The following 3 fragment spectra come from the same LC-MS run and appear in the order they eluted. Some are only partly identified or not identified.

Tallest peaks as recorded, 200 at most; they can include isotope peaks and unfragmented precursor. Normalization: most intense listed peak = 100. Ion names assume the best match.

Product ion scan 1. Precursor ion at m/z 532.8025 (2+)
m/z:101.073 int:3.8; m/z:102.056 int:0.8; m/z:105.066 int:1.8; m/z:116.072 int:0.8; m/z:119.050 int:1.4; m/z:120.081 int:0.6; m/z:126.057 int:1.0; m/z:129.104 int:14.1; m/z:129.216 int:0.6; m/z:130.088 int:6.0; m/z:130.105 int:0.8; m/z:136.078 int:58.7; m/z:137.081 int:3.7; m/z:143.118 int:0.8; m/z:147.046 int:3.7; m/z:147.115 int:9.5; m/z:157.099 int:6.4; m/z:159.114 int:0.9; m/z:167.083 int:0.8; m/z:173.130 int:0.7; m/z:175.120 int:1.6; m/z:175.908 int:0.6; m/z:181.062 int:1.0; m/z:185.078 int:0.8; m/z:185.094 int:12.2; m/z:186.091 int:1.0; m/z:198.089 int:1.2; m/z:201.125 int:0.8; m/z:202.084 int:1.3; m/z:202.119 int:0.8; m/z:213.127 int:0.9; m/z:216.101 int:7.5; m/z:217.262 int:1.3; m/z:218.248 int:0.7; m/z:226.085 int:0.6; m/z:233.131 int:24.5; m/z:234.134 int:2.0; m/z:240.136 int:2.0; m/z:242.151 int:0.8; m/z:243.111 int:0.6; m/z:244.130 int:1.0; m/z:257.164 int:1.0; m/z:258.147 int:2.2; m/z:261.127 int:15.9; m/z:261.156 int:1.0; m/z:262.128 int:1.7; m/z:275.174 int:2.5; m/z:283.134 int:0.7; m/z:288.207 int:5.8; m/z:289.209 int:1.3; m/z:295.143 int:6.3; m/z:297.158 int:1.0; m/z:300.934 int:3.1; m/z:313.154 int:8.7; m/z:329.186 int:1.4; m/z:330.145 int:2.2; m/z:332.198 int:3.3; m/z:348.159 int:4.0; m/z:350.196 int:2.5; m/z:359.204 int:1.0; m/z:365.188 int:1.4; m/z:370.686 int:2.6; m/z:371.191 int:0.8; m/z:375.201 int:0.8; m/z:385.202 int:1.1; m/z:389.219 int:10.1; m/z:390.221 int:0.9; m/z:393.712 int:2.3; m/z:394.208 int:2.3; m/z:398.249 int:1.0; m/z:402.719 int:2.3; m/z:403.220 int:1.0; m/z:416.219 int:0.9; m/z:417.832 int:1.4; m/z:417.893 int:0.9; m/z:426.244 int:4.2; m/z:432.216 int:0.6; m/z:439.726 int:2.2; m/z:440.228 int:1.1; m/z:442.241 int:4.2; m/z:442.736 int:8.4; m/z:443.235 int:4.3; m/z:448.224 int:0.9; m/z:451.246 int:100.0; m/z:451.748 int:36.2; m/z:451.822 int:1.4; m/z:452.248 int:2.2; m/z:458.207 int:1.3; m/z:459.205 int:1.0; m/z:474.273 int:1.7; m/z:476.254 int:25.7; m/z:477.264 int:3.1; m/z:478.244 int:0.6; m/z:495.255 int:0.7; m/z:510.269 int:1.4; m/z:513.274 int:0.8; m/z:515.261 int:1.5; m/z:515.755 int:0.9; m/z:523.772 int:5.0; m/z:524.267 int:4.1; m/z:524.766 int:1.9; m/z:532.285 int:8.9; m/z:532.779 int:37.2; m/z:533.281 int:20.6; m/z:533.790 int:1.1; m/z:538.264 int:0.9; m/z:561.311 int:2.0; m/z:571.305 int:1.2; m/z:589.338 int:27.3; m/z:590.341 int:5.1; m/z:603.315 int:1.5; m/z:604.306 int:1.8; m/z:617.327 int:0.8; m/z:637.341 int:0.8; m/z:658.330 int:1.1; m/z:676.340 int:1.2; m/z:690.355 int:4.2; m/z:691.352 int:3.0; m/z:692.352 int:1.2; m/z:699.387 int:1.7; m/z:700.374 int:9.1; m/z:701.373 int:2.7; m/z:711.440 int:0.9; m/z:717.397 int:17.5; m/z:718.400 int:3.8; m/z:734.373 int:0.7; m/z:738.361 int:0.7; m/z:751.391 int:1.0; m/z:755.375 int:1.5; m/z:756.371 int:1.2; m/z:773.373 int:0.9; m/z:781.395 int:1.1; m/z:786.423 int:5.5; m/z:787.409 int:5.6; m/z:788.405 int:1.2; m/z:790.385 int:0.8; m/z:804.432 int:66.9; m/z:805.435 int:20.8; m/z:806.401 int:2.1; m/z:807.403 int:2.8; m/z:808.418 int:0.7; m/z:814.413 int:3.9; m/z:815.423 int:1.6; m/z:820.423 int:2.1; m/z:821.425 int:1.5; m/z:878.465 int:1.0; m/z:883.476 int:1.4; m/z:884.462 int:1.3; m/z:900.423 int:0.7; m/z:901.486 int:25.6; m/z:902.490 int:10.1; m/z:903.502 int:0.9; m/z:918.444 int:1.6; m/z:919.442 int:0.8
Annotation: 147.115 y1; 476.254 y4; 604.306 y5; 402.719 y7++; 261.156 b2; 589.338 b5; 717.397 b6; 804.432 b7; 129.104 y1-H2O; 130.088 y1-NH3; 244.130 y2-NH3; 393.712 y7-H2O++; 394.208 y7-NH3++; 699.387 b6-H2O; 700.374 b6-NH3; 786.423 b7-H2O; 787.409 b7-NH3; 329.186 int. LSQ; 330.145 int. QSN; 101.073 imm. Q; 120.081 imm. F; 130.105 y1-H2O isotope; 403.220 y7++ isotope; 590.341 b5 isotope; 701.373 b6-NH3 isotope; 718.400 b6 isotope; 805.435 b7 isotope
Proposed peptides: {"IFLSQQSNK": "45%"}
Probably co-isolated: YPSQLSGGQK, 2+, precursor 532.78. Ions: 261.127 b2; 275.174 y2; 332.198 y3; 348.159 b3; 389.219 y4; 901.486 y9; 918.444 b9

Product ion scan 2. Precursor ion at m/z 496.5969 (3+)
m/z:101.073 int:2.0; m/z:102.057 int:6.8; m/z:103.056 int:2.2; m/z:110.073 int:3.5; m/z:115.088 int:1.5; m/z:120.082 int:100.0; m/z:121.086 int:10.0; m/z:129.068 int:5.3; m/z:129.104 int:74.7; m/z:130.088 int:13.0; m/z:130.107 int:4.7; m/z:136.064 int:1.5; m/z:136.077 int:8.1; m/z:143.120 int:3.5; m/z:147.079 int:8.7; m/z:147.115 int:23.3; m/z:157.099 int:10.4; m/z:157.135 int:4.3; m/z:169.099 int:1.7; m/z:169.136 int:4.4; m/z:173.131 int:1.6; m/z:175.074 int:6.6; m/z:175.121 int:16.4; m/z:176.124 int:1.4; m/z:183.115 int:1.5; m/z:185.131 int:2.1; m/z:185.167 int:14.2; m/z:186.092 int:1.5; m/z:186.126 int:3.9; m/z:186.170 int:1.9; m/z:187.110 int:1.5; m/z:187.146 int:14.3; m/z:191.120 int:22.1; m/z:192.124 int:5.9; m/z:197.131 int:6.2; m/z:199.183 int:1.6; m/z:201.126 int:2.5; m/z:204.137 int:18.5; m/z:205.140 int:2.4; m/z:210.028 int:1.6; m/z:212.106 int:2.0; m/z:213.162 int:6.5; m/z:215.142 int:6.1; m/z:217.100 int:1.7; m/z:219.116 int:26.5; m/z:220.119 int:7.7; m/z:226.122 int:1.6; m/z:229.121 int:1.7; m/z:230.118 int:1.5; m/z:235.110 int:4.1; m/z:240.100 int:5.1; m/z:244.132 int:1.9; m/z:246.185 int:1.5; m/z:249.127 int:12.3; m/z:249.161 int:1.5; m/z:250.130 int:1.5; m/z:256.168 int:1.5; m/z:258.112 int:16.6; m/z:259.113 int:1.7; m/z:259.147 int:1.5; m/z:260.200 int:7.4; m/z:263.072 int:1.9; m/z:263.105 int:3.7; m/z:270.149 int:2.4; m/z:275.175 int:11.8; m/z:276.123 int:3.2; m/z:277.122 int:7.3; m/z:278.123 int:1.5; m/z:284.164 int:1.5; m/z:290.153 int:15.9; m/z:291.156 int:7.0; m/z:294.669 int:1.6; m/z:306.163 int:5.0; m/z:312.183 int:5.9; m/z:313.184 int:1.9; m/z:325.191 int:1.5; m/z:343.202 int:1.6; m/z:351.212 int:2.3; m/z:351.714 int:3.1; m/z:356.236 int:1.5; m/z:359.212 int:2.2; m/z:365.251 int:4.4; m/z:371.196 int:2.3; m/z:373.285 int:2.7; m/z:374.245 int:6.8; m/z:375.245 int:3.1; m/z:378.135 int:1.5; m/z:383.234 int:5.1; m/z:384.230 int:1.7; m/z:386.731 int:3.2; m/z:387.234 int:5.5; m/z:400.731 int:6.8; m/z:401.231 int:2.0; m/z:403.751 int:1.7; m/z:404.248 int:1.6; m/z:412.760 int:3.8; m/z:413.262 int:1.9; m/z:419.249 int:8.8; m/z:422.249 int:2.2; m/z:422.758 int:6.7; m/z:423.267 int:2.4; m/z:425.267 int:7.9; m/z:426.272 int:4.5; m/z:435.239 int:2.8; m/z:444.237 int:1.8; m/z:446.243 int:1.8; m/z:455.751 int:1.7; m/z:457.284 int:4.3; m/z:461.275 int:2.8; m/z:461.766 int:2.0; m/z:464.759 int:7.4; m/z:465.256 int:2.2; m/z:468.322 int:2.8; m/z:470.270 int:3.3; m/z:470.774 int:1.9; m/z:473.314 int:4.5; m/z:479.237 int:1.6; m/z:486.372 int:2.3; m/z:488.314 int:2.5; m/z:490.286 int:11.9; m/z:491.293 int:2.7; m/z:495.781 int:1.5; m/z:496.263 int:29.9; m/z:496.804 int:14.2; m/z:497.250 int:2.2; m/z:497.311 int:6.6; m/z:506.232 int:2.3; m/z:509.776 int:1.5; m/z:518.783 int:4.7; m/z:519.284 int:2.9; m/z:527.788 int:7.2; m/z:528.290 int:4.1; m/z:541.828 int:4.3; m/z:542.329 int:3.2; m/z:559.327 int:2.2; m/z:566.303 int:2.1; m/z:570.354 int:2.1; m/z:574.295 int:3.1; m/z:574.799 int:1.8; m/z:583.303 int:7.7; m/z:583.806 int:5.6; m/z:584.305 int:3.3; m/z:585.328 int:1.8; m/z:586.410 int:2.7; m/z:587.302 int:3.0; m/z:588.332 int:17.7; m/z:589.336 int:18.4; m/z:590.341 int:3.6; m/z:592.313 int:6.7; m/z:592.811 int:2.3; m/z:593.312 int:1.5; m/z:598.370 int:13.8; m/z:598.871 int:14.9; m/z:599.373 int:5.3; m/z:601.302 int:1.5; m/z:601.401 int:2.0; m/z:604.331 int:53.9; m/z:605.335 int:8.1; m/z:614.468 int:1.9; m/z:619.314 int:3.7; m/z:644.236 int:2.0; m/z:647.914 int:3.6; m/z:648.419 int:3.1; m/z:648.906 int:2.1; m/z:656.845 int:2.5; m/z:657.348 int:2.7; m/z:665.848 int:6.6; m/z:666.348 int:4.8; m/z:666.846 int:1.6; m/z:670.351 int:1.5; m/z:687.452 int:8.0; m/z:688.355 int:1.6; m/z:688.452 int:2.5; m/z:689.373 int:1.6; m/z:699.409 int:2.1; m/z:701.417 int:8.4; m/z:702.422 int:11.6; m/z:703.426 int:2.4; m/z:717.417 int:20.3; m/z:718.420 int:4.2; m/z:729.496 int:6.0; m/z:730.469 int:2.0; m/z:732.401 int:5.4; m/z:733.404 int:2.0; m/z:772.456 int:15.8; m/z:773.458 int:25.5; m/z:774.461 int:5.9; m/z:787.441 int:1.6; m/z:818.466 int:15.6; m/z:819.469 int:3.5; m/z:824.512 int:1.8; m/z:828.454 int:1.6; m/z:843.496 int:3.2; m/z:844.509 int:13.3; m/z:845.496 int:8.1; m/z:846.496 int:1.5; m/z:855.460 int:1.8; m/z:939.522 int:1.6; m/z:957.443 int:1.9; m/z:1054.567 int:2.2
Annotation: 147.115 y1; 260.200 y2; 588.332 y5; 294.669 y5++; 701.417 y6; 351.212 y6++; 772.456 y7; 386.731 y7++; 843.496 y8; 422.249 y8++; 130.088 y1-NH3; 670.351 y12-NH3++; 506.232 b9-H2O++
Proposed peptides: {"MDNRQAALEQALK": "45%"}

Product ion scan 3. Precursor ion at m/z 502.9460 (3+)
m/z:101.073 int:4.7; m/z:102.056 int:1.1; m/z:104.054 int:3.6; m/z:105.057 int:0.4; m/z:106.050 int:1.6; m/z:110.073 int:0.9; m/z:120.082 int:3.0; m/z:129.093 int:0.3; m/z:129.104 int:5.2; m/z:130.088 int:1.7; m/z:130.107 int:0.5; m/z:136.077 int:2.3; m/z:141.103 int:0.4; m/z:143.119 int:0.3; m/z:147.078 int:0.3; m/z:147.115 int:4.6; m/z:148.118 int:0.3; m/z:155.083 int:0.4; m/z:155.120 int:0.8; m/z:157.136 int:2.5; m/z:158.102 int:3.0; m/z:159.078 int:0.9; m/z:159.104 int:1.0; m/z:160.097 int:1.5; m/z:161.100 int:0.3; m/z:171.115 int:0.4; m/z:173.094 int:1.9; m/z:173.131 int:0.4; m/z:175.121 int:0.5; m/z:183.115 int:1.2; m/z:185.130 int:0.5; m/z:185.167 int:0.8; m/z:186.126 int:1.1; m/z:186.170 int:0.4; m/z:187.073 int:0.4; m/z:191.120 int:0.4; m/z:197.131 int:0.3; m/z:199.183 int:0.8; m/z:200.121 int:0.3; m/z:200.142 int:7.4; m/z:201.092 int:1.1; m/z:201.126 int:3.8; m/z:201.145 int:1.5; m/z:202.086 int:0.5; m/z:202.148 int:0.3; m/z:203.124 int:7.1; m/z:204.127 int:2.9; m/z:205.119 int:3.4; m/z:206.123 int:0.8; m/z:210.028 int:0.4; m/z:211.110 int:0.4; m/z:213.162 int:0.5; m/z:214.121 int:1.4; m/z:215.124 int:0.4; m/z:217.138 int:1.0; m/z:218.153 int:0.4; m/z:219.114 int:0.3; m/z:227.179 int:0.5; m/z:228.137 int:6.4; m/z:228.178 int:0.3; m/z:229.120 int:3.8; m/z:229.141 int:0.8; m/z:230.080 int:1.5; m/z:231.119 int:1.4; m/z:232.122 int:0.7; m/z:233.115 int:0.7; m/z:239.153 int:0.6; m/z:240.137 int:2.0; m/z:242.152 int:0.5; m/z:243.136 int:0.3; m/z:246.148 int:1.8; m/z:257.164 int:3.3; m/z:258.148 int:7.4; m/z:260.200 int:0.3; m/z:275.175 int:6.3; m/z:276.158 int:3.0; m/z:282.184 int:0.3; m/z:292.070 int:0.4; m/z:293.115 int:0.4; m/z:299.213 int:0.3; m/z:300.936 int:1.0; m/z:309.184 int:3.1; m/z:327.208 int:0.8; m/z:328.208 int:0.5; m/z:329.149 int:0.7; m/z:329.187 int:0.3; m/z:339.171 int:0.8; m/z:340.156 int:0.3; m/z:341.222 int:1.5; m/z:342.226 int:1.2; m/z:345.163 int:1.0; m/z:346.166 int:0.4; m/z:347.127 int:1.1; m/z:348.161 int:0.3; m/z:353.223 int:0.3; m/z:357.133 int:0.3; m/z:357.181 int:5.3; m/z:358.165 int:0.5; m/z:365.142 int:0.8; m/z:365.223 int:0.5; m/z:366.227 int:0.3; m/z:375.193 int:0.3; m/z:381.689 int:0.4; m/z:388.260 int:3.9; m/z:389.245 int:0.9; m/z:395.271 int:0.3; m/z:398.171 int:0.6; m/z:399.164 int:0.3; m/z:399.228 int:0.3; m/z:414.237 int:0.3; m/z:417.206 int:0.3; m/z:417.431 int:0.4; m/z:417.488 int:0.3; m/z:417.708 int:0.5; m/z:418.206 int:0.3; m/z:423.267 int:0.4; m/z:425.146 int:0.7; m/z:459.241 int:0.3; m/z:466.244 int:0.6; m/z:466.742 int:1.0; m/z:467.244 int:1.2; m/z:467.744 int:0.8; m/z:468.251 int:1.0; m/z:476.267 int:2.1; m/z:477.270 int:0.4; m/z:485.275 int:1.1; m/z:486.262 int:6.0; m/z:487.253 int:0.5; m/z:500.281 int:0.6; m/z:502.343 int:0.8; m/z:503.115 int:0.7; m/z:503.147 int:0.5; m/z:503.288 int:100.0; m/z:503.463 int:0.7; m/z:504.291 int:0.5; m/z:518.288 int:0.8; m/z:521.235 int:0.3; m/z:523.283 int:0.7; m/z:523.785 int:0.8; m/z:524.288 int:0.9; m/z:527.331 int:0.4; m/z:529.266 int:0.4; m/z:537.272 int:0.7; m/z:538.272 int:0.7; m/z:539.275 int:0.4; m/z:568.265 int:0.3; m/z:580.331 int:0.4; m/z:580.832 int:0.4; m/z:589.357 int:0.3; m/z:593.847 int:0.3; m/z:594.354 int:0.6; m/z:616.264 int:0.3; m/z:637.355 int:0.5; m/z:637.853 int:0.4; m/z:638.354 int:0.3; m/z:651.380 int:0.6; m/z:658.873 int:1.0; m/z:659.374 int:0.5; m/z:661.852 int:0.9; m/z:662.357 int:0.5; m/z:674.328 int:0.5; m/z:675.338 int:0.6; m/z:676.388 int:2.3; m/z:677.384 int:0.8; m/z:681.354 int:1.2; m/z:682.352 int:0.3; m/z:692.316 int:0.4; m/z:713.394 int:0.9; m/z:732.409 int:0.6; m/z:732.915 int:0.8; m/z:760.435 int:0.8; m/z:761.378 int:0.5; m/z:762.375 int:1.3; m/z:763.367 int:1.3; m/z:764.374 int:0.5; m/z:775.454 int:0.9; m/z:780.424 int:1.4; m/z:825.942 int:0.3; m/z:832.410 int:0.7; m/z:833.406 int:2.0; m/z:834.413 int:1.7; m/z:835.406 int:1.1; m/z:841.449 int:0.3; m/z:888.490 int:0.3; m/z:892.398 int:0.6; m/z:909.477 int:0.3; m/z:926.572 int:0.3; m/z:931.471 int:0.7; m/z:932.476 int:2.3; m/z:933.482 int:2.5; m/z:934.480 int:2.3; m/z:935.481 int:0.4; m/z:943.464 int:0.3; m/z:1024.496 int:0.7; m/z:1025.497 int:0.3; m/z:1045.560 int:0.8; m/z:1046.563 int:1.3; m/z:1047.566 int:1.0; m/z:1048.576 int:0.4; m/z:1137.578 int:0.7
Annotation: 147.115 y1; 276.158 y2; 389.245 y3; 518.288 y4; 681.354 y5; 1024.496 y8; 1137.578 y9; 661.852 y11++; 185.130 b2; 242.152 b3; 713.394 b7; 129.104 y1-H2O; 130.088 y1-NH3; 258.148 y2-H2O; 500.281 y4-H2O; 353.223 b4-NH3; 157.136 a2; 102.056 imm. E; 136.077 imm. Y; 130.107 y1-H2O isotope; 148.118 y1 isotope; 662.357 y11++ isotope; 682.352 y5 isotope; 1025.497 y8 isotope
Proposed peptides: {"ALGKIDDLYEIEK": "99%"}
Mods: none
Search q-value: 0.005
Probably co-isolated: NDVSIPGFR, 2+, precursor 502.77. Ions: 175.121 y1; 230.080 b2; 329.149 b3; 476.267 y4; 529.266 b5; 589.357 y5; 676.388 y6; 775.454 y7

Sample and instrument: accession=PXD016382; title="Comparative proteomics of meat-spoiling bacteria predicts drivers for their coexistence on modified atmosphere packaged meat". Recorded for this sample: material: bacterial cells; medium: meat simulation medium; time: exponential growth phase. The peptides result from digestion with trypsin. For these measurements the instrument was Q Exactive HF-X and fragmentation was done by HCD.